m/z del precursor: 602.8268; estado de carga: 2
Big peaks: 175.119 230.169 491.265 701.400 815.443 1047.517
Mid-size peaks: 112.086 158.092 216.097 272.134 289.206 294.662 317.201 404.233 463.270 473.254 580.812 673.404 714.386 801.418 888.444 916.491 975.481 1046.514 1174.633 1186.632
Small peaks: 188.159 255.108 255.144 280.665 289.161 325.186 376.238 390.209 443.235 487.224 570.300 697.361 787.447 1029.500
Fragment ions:
112.086	imm R-NH3
158.092	y1-NH3
175.119	y1
216.097	internal NT
230.169	intact tag
272.134	y2-NH3
289.161	y2
289.206	a1
317.201	b1
325.186	internal PLN
376.238	a2
390.209	y3
404.233	b2
463.270	a3
473.254	b3-H2O
487.224	y4-NH3
491.265	b3
673.404	a5
697.361	y6-NH3
701.400	b5
714.386	y6
787.447	a6
801.418	y7
815.443	b6
888.444	y8
916.491	b7
Top hit: [+229.1629]-SSSPLNTNR, 99%
PTMs: a TMT 6/10/11-plex tag on the N-terminus
Matched intensity: 66%
Bond coverage: 7 of 8
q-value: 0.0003
Neutral mass: 1203.639 Da

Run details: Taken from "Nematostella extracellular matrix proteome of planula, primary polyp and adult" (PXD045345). The specimen is from Nematostella vectensis. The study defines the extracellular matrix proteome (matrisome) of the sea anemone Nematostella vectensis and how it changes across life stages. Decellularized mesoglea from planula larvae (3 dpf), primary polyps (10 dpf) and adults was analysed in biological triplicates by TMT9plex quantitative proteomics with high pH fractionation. The sample: material: decellularized mesoglea (extracellular matrix). The proteins underwent trypsin digestion. The instrument used was Q Exactive.